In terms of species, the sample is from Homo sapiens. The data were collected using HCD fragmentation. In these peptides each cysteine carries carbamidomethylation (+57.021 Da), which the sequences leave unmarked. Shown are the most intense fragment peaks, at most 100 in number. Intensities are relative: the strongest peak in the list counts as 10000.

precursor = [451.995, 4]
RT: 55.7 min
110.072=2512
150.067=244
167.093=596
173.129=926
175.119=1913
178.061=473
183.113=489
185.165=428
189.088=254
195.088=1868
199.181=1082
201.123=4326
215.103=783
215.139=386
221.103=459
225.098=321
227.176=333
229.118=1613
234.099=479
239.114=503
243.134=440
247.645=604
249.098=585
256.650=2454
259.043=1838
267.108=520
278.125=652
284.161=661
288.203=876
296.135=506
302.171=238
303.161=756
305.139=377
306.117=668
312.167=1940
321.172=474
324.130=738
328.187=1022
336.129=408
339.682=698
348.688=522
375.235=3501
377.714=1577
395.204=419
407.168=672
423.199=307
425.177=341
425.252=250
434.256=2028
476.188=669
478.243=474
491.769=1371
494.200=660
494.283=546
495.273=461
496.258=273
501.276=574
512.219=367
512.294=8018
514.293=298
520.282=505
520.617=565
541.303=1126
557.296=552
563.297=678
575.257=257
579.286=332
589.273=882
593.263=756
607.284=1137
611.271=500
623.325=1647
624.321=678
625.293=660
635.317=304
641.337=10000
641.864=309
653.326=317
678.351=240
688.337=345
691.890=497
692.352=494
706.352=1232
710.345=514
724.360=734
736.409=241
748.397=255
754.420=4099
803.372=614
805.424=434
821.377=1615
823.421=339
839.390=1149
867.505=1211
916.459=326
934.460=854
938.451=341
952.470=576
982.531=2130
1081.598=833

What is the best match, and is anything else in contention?
1. VEGHTSIVDLIEHSIR	99%

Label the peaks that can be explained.
175.119 y_1; 288.203 y_2; 375.235 y_3; 512.294 y_4; 256.650 y_4++; 641.337 y_5; 321.172 y_5++; 754.420 y_6; 377.714 y_6++; 867.505 y_7; 434.256 y_7++; 982.531 y_8; 491.769 y_8++; 1081.598 y_9; 541.303 y_9++; 691.890 y_12++; 229.118 b_2; 423.199 b_4; 724.360 b_7; 938.451 b_9; 494.283 y_4-H2O; 247.645 y_4-H2O++; 623.325 y_5-H2O; 312.167 y_5-H2O++; 736.409 y_6-H2O; 425.252 y_7-H2O++; 593.263 b_6-H2O; 706.352 b_7-H2O; 805.424 b_8-H2O; 201.123 a_2; 395.204 a_4; 167.093 internal-GH-CO; 189.088 internal-TS; 195.088 internal-GH; 199.181 internal-LI-CO; 215.103 internal-VD; 215.139 internal-IE-CO; 221.103 internal-HT-H2O; 225.098 internal-HS; 227.176 internal-LI; 239.114 internal-HT; 243.134 internal-IE; 249.098 internal-EH-H2O; 267.108 internal-EH; 278.125 internal-GHT-H2O; 284.161 internal-TSI-H2O; 296.135 internal-GHT; 302.171 internal-TSI; 306.117 internal-EGH-H2O; 324.130 internal-EGH; 328.187 internal-IVD; 425.177 internal-EGHT; 110.072 imm. H

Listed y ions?
y1, y2, y3, y4, y5, y6, y7, y8, y9 and y12.